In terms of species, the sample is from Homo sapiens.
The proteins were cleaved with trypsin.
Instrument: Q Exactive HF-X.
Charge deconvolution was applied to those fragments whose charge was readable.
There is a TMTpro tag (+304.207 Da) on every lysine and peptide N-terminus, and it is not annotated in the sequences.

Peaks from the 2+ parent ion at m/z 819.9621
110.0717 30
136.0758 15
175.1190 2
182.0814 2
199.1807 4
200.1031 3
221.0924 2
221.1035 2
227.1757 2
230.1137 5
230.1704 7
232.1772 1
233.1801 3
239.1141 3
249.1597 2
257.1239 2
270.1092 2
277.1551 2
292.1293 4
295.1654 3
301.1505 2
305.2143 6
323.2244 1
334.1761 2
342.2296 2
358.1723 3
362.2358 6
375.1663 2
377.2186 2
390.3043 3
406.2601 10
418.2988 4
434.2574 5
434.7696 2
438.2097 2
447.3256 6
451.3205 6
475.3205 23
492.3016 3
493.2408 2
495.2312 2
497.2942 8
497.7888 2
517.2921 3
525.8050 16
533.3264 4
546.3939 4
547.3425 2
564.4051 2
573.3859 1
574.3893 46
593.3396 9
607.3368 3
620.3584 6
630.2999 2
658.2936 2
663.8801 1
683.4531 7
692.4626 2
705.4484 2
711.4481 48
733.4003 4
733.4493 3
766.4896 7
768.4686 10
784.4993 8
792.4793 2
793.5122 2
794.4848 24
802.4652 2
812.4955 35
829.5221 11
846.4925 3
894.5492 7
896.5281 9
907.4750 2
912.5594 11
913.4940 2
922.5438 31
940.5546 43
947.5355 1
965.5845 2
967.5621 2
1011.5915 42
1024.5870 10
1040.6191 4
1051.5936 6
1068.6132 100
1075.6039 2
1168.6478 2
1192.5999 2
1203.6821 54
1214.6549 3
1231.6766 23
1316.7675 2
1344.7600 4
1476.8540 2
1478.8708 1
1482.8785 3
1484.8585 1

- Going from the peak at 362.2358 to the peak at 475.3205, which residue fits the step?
  The gap is 113.0847, which matches leucine or isoleucine (L/I), residue mass 113.0841.

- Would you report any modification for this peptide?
  No, none.

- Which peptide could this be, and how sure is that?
  GIVHTQAGYLLY
Probability correct: 0.99
Other candidates: none found

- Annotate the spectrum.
  imm(H): 110.0717
imm(Y): 136.0758
y1: 182.0814
internal LL-CO: 199.1807
internal QA: 200.1031
internal GY: 221.0924
internal HT-H2O: 221.1035
internal LL: 227.1757
internal TQ: 230.1137
internal HT: 239.1141
internal QAG: 257.1239
y2-H2O: 277.1551
internal AGY: 292.1293
y2: 295.1654
internal TQA: 301.1505
whole tag: 305.2143
internal GYL: 334.1761
internal TQAG: 358.1723
b1: 362.2358
internal HTQA: 438.2097
a2: 447.3256
b2: 475.3205
b7-H2O^2+: 497.2942
b7-NH3^2+: 497.7888
b8-H2O^2+: 525.8050
a3: 546.3939
b3: 574.3893
b9-H2O^2+: 607.3368
b10-H2O^2+: 663.8801
a4: 683.4531
b4: 711.4481
a5: 784.4993
b5-H2O: 794.4848
b5: 812.4955
a6: 912.5594
b6-H2O: 922.5438
b6: 940.5546
b7: 1011.5915
a8: 1040.6191
b8-NH3: 1051.5936
b8: 1068.6132
a9: 1203.6821
b9-NH3: 1214.6549
b9: 1231.6766
a10: 1316.7675
b10: 1344.7600

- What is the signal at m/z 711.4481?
  The ion b4 accounts for m/z 711.4481: the first 4 residues (GIVH), charge 1+.

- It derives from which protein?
  Acetyl-coenzyme A synthetase 2-like, mitochondrial (ACSS1, Q9NUB1), residues 303 to 314.